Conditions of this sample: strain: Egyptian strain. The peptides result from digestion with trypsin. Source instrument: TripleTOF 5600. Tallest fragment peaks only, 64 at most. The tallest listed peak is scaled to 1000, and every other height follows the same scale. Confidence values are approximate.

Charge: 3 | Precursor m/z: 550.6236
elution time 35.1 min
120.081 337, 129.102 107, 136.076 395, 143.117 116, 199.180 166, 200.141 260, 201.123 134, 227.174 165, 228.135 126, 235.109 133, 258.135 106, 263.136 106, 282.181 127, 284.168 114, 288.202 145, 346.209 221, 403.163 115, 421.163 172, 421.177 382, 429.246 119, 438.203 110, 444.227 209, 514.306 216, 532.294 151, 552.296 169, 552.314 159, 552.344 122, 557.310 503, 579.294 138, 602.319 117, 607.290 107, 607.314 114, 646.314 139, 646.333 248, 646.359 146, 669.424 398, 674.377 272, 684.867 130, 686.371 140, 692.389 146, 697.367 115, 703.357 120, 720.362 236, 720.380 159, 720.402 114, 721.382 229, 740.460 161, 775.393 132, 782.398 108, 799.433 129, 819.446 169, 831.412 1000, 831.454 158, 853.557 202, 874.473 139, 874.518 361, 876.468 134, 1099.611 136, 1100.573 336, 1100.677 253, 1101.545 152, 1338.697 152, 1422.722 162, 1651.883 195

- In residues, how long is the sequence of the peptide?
  It has 15 residues.

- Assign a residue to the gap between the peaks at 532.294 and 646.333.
  gap=114.039; residue=asparagine (N); residue mass=114.043

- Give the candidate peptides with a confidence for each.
  IPAFQYVGQNWAGAK (99%)

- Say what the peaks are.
  y4 = 346.21; y5 = 532.29; y6 = 646.33; y8 = 831.41; y13++ = 720.36; b3 = 282.18; b4 = 429.25; b5 = 557.31; b6 = 720.38; b7 = 819.45; b8 = 876.47; y1-H2O = 129.10; y2-H2O = 200.14; y2-NH3 = 201.12; y5-NH3++ = 258.14; b6-NH3 = 703.36; b10-H2O = 1100.57; b10-NH3 = 1101.55; internal-PAFQ = 444.23; internal-PAFQY = 607.29; immonium F = 120.08; immonium Y = 136.08

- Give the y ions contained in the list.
  y4, y5, y6, y8 and y13.

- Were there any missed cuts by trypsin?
  No, none.

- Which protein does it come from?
  GLIPR1-like protein 1 (MS3_07294, A0A094ZX17), residues 91 to 105.

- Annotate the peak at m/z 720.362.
  The peak at m/z 720.362 is y13++: the last 13 residues (AFQYVGQNWAGAK), charge 2+.